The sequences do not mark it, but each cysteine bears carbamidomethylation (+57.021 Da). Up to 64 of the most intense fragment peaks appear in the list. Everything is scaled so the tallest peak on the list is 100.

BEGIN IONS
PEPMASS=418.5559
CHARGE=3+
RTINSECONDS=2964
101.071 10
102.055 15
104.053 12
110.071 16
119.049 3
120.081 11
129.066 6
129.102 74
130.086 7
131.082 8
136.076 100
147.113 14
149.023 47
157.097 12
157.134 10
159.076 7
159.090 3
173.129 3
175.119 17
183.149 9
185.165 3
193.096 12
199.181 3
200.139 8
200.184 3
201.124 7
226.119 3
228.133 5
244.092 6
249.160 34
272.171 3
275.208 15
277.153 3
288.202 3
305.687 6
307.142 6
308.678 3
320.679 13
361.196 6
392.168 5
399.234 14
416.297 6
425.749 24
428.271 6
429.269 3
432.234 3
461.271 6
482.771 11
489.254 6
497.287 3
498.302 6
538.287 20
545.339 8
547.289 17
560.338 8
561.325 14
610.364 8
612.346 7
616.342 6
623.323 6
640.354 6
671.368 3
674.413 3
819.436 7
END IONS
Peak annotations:
* 147.113 = y_1
* 275.208 = y_2
* 461.271 = y_4
* 560.338 = y_5
* 819.436 = y_7
* 489.254 = y_9^2
* 277.153 = b_2
* 129.102 = y_1-H2O
* 130.086 = y_1-NH3
* 671.368 = y_6-NH3
* 249.160 = a_2
* 101.071 = imm Q
* 104.053 = imm M
* 136.076 = imm Y
Sequence: YLSAMQVADKK, 0.99
Modifications: none
Precursor error: -2.1 ppm
Backbone bonds with an ion: 6 of 10
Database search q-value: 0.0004
Protein: Beta-catenin-like protein 1 (Ctnnbl1, Q9CWL8)
Location: 448-458
Neutral mass: 1252.646 Da

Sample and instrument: Derived from Mus musculus. Sample details: strain: E14 embryonic stem cells; material: nuclear extract; genotype: endogenous N-terminal FLAG-HA-tagged Kat6b; treatment: FLAG affinity purification, bait KAT6B; extract: anti-FLAG pull-down eluate, in-gel trypsin digest. Peptides were generated by digestion with trypsin. Instrument = Orbitrap Fusion Lumos; fragmentation = HCD.